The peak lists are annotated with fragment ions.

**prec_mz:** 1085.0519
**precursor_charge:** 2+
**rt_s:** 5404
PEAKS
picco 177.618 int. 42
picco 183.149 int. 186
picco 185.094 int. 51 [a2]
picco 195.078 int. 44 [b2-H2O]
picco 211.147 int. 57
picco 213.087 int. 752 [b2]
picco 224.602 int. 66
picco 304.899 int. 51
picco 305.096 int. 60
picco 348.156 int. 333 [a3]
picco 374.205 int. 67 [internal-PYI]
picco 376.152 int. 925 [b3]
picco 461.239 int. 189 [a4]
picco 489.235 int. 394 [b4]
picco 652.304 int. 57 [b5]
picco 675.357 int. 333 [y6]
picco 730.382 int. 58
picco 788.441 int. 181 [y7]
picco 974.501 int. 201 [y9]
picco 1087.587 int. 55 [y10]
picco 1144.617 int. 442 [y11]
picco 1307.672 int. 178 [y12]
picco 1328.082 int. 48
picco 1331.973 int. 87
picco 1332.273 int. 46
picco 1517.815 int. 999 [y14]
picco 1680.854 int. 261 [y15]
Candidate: (fo)-SPYIYPLYGLGELPQGFAR [0.85]
Mods: formylation on the N-terminus
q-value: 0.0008
From protein: Rab GDP dissociation inhibitor (SMACR_01701, A0A8S9A132)
Location: 234-252
Protein's organism: Sordaria macrospora
Measured neutral mass: 2168.089 Da
Residues the ladder does not order: S1-P2, P6-L7, G11-E12, P14-R19

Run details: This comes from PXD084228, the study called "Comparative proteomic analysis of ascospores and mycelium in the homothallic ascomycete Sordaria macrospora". The sample was sourced from Sordaria macrospora. Sample conditions: genotype: wild type; medium: SWG medium. For digestion, trypsin was used. Instrument: Q Exactive HF (fragmentation by HCD).